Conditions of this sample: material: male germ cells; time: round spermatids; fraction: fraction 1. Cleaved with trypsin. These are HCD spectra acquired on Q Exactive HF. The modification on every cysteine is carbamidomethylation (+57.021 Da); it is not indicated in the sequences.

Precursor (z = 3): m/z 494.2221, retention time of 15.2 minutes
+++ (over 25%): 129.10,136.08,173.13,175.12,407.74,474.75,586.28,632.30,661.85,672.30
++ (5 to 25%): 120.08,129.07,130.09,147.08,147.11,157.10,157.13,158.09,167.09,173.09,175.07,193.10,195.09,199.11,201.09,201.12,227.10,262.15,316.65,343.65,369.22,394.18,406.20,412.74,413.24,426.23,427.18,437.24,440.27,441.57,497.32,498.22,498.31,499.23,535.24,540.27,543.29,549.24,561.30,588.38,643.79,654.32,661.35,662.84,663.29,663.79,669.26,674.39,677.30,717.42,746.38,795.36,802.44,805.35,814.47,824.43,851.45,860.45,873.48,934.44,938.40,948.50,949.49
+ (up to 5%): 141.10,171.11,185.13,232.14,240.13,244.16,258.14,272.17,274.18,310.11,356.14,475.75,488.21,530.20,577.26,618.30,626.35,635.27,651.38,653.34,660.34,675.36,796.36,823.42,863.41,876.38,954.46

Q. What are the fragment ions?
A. 175.12 y1; 406.20 y4; 535.24 y5; 632.30 y6; 316.65 y6^2; 795.36 y7; 586.28 y10^2; 643.79 y11^2; 672.30 y12^2; 195.09 b2; 310.11 b3; 530.20 b5; 343.65 b6^2; 158.09 y1-NH3; 934.44 y8-NH3; 577.26 y10-H2O^2; 635.27 y11-NH3^2; 663.29 y12-H2O^2; 663.79 y12-NH3^2; 167.09 a2; 488.21 parent-H2O^3; 136.08 imm. Y

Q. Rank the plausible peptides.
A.
1) HGDGYRYPESGSR 99%

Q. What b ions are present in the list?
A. b2, b3, b5 and b6.